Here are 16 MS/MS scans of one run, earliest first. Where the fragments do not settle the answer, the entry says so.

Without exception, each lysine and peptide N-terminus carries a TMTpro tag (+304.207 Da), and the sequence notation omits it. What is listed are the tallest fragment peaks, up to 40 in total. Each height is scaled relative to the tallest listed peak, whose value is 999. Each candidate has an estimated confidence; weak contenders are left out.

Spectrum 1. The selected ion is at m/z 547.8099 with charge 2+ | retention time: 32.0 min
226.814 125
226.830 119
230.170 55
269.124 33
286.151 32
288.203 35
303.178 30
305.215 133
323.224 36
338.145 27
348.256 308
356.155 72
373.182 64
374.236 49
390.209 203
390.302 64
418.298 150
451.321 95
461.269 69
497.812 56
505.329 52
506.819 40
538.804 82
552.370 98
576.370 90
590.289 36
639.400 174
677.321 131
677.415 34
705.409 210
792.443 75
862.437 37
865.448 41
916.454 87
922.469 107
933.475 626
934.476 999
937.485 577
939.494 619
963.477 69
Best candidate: ISAESQR - 65%
Neutral mass: 1093.605 Da
Fragment ions:
303.178 → y2
390.209 → y3
590.289 → y5
677.321 → y6
418.298 → b1
505.329 → b2
576.370 → b3
705.409 → b4
792.443 → b5
286.151 → y2-17
373.182 → y3-17
390.302 → a1
677.415 → a4
538.804 → precursor-18^2+
305.215 → whole tag

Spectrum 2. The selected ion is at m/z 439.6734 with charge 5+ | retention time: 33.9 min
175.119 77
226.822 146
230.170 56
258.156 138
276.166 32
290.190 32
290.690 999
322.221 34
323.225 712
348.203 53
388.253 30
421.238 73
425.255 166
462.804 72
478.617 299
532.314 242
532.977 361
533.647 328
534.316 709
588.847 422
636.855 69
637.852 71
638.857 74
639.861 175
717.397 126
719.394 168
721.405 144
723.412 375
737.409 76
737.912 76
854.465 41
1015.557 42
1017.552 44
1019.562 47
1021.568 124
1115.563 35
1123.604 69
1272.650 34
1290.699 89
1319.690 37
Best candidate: no peptide assigned
Neutral mass: 2193.331 Da

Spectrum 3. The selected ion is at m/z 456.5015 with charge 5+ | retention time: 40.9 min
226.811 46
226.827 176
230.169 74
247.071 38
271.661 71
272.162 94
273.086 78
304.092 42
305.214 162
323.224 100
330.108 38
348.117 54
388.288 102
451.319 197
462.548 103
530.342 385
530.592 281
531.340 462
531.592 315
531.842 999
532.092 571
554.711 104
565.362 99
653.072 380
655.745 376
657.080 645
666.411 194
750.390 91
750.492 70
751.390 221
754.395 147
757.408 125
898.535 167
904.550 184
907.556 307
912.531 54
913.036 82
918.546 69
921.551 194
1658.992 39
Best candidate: unidentified
Neutral mass: 2277.471 Da

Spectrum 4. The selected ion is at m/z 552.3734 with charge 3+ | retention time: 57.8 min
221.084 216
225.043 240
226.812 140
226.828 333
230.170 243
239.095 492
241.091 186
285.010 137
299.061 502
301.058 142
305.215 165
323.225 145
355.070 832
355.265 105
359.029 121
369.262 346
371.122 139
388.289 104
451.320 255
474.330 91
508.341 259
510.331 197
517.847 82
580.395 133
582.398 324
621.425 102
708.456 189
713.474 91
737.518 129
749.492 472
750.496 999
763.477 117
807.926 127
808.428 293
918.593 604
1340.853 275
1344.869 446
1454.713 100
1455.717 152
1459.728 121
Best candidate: KPLSLGK - 90%
Molecular formula: C58[13C]21H138N12[15N]6O18; Matched intensity: 22%; Bond coverage: 5 of 6; From protein: Putative peptidoglycan-binding protein (Bd1358, Q6MNA2); Organism: Bdellovibrio bacteriovorus; Neutral mass: 1654.098 Da; Order taken from the database: P2-L3
Fragment ions:
451.320 → y1
508.341 → y2
621.425 → y3
708.456 → y4
918.593 → y6
737.518 → b1
369.262 → b1^2+
474.330 → b3^2+
517.847 → b4^2+
305.215 → whole tag

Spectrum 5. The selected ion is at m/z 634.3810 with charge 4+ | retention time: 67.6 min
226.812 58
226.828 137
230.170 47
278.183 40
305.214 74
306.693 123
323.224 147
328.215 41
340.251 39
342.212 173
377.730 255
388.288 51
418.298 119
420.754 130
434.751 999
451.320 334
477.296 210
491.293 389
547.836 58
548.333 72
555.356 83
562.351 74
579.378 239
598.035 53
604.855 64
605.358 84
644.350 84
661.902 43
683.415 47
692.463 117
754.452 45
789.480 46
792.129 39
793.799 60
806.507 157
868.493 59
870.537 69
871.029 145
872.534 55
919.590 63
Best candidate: not identified
Neutral mass: 2533.495 Da
A peptide near this m/z would explain some peaks: IHGAANILNLQK (3+, m/z 634.06): y1 451.320, b2 555.356, y2 579.378, b4 683.415, y3 692.463, b5 754.452, y4 806.507, b6 868.493, y5 919.590

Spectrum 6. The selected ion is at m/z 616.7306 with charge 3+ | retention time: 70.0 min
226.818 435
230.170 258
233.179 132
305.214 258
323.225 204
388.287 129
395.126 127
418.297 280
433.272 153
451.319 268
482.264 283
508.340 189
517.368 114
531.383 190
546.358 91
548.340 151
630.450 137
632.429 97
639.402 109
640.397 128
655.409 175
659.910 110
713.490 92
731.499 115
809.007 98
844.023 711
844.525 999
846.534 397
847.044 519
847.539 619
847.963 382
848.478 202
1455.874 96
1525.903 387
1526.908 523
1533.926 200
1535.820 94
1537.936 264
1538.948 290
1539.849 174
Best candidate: LITEKFGK - 90%
Molecular formula: C68[13C]21H149N13[15N]6O21; Matched intensity: 14%; Bond coverage: 6 of 7; From protein: Large ribosomal subunit protein uL10 (rplJ, Q6MJ05); Organism: Bdellovibrio bacteriovorus; Neutral mass: 1847.170 Da; Order taken from the database: E4-K5
Fragment ions:
451.319 → y1
508.340 → y2
655.409 → y3
418.297 → b1
531.383 → b2
632.429 → b3
305.214 → whole tag

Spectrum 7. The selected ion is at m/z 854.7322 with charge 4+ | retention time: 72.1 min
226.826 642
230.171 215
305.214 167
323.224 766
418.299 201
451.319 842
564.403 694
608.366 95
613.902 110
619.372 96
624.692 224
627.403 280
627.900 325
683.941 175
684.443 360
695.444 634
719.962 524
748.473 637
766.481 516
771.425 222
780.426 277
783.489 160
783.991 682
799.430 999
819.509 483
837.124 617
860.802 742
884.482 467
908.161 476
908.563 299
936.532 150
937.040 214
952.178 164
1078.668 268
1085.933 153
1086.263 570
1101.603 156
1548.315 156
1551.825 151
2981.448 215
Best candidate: not identified
Neutral mass: 3414.900 Da

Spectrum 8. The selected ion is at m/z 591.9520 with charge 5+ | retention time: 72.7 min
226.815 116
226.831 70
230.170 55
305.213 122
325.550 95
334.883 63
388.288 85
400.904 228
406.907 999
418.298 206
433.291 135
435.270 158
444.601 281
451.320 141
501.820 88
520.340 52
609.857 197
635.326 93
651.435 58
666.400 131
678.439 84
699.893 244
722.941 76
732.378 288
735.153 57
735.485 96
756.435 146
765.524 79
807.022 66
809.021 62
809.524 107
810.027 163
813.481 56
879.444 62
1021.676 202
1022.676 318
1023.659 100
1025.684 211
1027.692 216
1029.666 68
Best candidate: AKGHTDLLISKFPFAANGR - 98%
Molecular formula: C117[13C]21H222N30[15N]6O34; Matched intensity: 49%; Bond coverage: 9 of 18; From protein: Dihydrolipoyl dehydrogenase (pdhD, Q6MPR7); Organism: Bdellovibrio bacteriovorus; Neutral mass: 2954.724 Da; Order taken from the database: A1-G3, T5-D6, S10-K11, F14-R19
Fragment ions:
635.326 → y6
732.378 → y7
879.444 → y8
699.893 → y10^2+
756.435 → y11^2+
433.291 → b3^2+
501.820 → b4^2+
334.883 → b4^3+
609.857 → b6^2+
406.907 → b6^3+
666.400 → b7^2+
444.601 → b7^3+
722.941 → b8^2+
520.340 → int. SK
305.213 → whole tag

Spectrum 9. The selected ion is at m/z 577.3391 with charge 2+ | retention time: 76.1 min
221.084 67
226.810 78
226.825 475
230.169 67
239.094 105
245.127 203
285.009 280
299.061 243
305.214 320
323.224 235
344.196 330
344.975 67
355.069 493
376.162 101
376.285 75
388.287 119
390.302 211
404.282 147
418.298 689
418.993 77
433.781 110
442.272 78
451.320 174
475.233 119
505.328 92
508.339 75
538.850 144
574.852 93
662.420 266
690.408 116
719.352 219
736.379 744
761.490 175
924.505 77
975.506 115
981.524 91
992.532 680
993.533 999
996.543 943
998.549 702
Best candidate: IPFVMSR - 35%
Neutral mass: 1152.664 Da
Fragment ions:
736.379 → y6
418.298 → b1
662.420 → b3
761.490 → b4
245.127 → y2-17
376.162 → y3-17
475.233 → y4-17
719.352 → y6-17
390.302 → a1
344.196 → int. PFV
305.214 → whole tag

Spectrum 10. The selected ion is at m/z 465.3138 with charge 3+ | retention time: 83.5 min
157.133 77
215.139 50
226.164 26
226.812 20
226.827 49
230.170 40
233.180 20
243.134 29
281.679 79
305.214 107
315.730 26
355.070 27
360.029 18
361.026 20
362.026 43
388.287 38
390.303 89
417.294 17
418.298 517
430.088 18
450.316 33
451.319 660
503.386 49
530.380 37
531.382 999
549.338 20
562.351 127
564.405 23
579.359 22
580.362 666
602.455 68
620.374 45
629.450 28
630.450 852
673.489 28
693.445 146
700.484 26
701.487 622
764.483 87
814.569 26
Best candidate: LLVALEK - 90%
Molecular formula: C53[13C]14H118N10[15N]4O16; Matched intensity: 89%; Bond coverage: 6 of 6; From protein: YicC family protein (Bd1567, Q6MMQ8); Organism: Bdellovibrio bacteriovorus; Neutral mass: 1392.920 Da; Order taken from the database: none
Fragment ions:
451.319 → y1
226.164 → y1^2+
580.362 → y2
693.445 → y3
764.483 → y4
418.298 → b1
531.382 → b2
630.450 → b3
701.487 → b4
814.569 → b5
562.351 → y2-18
281.679 → y2-18^2+
390.303 → a1
503.386 → a2
602.455 → a3
673.489 → a4
215.139 → int. LE-28
243.134 → int. LE
305.214 → whole tag

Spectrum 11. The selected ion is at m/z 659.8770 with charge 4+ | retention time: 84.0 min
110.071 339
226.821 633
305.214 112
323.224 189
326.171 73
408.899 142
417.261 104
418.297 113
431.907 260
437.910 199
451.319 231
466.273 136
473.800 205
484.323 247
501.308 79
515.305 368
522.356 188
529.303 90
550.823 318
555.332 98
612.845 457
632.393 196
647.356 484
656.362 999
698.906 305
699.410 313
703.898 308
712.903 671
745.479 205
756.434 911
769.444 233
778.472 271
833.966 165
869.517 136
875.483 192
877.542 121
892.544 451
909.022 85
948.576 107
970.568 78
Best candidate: not identified
Neutral mass: 2635.479 Da
A peptide near this m/z would explain some peaks: IVDLFHAVGAQAK (3+, m/z 659.73): y1 451.319, y2 522.356, b3 632.393, b4 745.479, y5 778.472, y6 877.542, b5 892.544, y7 948.576

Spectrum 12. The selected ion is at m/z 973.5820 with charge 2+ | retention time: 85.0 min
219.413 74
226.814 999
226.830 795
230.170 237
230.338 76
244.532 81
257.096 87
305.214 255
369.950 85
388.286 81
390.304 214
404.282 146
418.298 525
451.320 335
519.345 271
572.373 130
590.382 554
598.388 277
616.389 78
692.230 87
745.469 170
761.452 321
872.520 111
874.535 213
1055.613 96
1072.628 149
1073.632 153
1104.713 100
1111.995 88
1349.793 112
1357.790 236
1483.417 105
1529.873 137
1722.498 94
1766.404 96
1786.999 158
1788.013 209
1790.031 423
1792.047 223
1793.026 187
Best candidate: ITAPANSILYFK - 98%
Molecular formula: C80[13C]14H150N16[15N]4O23; Matched intensity: 41%; Bond coverage: 8 of 11; From protein: YncI copper-binding domain-containing protein (Bd2065, Q6MLE6); Organism: Bdellovibrio bacteriovorus; Neutral mass: 1945.149 Da; Order taken from the database: P4-N6, S7-I8
Fragment ions:
451.320 → y1
598.388 → y2
761.452 → y3
874.535 → y4
418.298 → b1
519.345 → b2
590.382 → b3
872.520 → b6
1072.628 → b8
572.373 → b3-18
1055.613 → b8-17
390.304 → a1
305.214 → whole tag
1073.632 → b8 13C

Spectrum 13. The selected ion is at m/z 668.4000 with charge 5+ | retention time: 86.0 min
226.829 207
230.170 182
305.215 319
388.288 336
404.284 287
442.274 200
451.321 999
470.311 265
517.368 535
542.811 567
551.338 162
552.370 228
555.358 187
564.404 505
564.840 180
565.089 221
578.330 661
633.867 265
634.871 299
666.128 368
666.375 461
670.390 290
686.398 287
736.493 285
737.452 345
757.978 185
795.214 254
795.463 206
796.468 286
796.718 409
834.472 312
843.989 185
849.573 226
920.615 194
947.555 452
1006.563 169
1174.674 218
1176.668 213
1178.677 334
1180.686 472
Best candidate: VLYGPGDKFTHKFEELLK - 90%
Molecular formula: C133[13C]28H253N27[15N]8O39; Matched intensity: 29%; Bond coverage: 8 of 17; From protein: AMP-ligase (Bd3151, Q6MIK4); Organism: Bdellovibrio bacteriovorus; Neutral mass: 3336.964 Da; Order taken from the database: Y3-G4, P5-D7, K8-T10, K12-L16
Fragment ions:
451.321 → y1
564.404 → y2
757.978 → y7^2+
551.338 → y8^3+
404.284 → b1
517.368 → b2
737.452 → b4
1006.563 → b7
843.989 → b10^2+
305.215 → whole tag
Another precursor seems to contribute: MPTSLIHALALTK (3+, m/z 668.74): y2 552.370, y4 736.493, b5 834.472, y5 849.573, y6 920.615, b6 947.555

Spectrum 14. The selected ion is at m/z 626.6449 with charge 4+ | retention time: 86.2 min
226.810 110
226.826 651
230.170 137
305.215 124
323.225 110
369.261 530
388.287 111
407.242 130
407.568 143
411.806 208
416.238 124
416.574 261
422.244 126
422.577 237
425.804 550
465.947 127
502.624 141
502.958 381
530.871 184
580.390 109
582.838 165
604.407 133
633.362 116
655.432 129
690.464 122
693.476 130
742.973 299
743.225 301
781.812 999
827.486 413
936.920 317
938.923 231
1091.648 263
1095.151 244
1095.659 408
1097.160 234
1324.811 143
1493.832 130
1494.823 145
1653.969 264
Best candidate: KIPIFTFVNKLDR - 60%
Neutral mass: 2502.550 Da
Fragment ions:
1653.969 → y11
827.486 → y11^2+
369.261 → b1^2+
425.804 → b2^2+
530.871 → b4^2+
604.407 → b5^2+
305.215 → whole tag

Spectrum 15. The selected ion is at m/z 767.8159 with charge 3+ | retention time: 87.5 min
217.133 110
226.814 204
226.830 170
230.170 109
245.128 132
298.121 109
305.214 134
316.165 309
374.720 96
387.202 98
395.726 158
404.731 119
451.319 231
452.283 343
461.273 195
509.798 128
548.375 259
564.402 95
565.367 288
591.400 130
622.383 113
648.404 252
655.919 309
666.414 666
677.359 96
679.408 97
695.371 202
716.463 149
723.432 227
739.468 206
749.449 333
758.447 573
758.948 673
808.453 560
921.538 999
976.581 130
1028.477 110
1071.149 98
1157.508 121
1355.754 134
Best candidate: KLFLAEVQEALK - 70%
Neutral mass: 2300.426 Da
Fragment ions:
451.319 → y1
564.402 → y2
591.400 → b5^2+
655.919 → b6^2+
305.214 → whole tag

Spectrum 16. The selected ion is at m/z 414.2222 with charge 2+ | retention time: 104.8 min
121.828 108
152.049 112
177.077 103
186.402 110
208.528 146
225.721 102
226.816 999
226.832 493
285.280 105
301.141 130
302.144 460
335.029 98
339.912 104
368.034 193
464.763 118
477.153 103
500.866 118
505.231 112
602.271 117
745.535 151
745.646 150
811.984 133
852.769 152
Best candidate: unknown
Neutral mass: 826.430 Da

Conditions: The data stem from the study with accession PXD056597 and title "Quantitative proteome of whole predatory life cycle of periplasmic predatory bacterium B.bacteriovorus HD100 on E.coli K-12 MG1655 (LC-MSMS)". Taxon: Bdellovibrio bacteriovorus HD100. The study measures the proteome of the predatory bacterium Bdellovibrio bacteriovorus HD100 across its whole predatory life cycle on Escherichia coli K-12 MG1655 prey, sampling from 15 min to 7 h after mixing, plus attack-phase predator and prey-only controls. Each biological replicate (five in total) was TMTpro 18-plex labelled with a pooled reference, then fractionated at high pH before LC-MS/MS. Cell pellets boiled in SDS/DTT, SP3 cleanup, trypsin digestion, TMTpro 18-plex labelling with pooled reference, high-pH reversed-phase prefractionation into 9 pools, nano-LC C18 DDA on Orbitrap with HCD. Recorded for this sample: strain: HD100 and K-12 MG1655; material: cell pellet; genotype: wild type; medium: Ca/HEPES buffer. Protein digestion was performed with trypsin. The mass spectrometer was Orbitrap Fusion Lumos.